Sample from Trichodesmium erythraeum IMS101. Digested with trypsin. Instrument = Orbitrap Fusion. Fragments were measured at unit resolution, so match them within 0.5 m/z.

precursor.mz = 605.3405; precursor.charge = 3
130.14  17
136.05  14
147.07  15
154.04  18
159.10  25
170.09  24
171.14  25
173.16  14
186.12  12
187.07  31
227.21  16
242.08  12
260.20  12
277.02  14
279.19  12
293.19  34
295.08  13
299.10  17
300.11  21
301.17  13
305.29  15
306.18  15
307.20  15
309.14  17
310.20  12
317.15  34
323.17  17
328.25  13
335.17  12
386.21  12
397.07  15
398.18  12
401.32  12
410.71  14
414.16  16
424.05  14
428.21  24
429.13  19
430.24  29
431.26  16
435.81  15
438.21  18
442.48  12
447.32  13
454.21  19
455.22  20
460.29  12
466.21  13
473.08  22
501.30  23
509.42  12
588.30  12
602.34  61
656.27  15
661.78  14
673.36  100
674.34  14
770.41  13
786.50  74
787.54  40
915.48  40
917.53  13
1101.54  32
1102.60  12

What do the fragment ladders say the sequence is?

Precursor m/z 605.3405 at 3+ works out to 1813.000 Da neutral mass.

The y-ion series, read from the C-terminus, with a start of 19.018 (water plus a proton):
y1 147.07: +128.05 = K/Q
y2 260.20: +113.13 = L/I
y3 317.15: +56.95 = G
y4 430.24: +113.09 = L/I
y5 501.30: +71.06 = A
y6 602.34: +101.04 = T
y7 673.36: +71.02 = A
y8 786.50: +113.14 = L/I
y9 915.48: +128.98 = E
y10 1101.54: +186.06 = W
MH+ exceeds the last y ion by 712.47, corresponding to a gap of unknown composition

The b series goes from the N-terminus, and its starting value is a proton (1.007):
b ion 187.07: +186.06 = a gap that could be W, or A + D, or E + G, or S + V
b ion 300.11: +113.04 = L/I
b ion 428.21: +128.10 = K/Q

The complement of y 1101.54 lies 285.26 from b 428.21: a gap that could be E + R, or V + W

So far the sequence reads <gap 186.06>L(K/Q)<gap 285.26>WELATALGL(K/Q), with masses in place of the unread parts. Any L could be I.

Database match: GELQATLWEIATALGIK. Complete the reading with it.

- GE: calculated 186.064, observed 186.06
- ATL: calculated 285.169, observed 285.26
Calculated mass 1812.999 Da; observed 1813.000 Da.

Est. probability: 0.99
Assigned peaks:
  147.07 y1+
  187.07 b2+
  260.20 y2+
  300.11 b3+
  317.15 y3+
  428.21 b4+
  430.24 y4+
  501.30 y5+
  602.34 y6+
  673.36 y7+
  674.34 y7+ isotope
  786.50 y8+
  787.54 y8+ isotope
  915.48 y9+
  1101.54 y10+
  1102.60 y10+ isotope